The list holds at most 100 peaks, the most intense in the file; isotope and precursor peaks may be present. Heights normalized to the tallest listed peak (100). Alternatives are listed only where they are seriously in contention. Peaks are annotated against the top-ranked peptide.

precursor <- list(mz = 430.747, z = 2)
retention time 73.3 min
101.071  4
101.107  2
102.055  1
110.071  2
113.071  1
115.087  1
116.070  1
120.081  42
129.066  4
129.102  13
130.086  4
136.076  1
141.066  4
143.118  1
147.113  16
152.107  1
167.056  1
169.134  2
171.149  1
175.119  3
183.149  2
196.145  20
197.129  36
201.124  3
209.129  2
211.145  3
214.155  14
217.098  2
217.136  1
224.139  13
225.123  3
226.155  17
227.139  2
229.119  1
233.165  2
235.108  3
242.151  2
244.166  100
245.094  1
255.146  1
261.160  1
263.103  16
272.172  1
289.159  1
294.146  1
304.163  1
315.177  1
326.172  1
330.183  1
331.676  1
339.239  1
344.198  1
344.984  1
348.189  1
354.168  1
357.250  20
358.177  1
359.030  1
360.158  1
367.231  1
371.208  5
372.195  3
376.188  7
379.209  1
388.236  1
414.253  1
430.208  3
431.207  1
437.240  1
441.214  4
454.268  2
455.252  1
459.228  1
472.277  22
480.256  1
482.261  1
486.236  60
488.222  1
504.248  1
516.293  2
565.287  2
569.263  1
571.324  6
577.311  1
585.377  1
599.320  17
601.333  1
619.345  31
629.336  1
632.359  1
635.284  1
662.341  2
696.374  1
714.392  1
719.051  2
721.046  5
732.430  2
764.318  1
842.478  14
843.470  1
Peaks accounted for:
- y1, 147.113
- y2, 244.166
- y3, 357.250
- y4, 472.277
- y5, 619.345
- y6, 732.430
- b2, 242.151
- b4, 504.248
- y1-H2O, 129.102
- y1-NH3, 130.086
- y2-H2O, 226.155
- y2-NH3, 227.139
- y3-H2O, 339.239
- y4-H2O, 454.268
- y4-NH3, 455.252
- y5-H2O, 601.333
- b2-H2O, 224.139
- b2-NH3, 225.123
- b3-H2O, 371.208
- b3-NH3, 372.195
- b4-H2O, 486.236
- b5-H2O, 599.320
- b6-H2O, 696.374
- a1, 101.071
- a2, 214.155
- LP-CO internal, 183.149
- DL-CO internal, 201.124
- LP internal, 211.145
- DL internal, 229.119
- LF-CO internal, 233.165
- FD-CO internal, 235.108
- LF internal, 261.160
- FD internal, 263.103
- DLP internal, 326.172
- LFD internal, 376.188
- imm(K), 101.107
- imm(F), 120.081
Leading candidate: QLFDLPK [almost certain, 99%]
PTMs: none | Intensity explained: 75% | From protein: Phosphoenolpyruvate carboxykinase [GTP] (g.30617, A0A1B6EVH1) | Location: 475-481 | Neutral mass: 859.479 Da | Order taken from the database: none

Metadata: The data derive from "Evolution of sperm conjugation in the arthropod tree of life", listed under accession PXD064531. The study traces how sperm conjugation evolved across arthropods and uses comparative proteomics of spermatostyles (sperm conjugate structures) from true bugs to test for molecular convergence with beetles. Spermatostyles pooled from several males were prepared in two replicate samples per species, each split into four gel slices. The sample: organism: Cuerna striata; material: spermatostyles (pooled from several males); extract: SDS-PAGE gel slice, in-gel tryptic digest; fraction: gel slice 3. Proteins were digested with trypsin. The spectra were recorded on Orbitrap Fusion Lumos.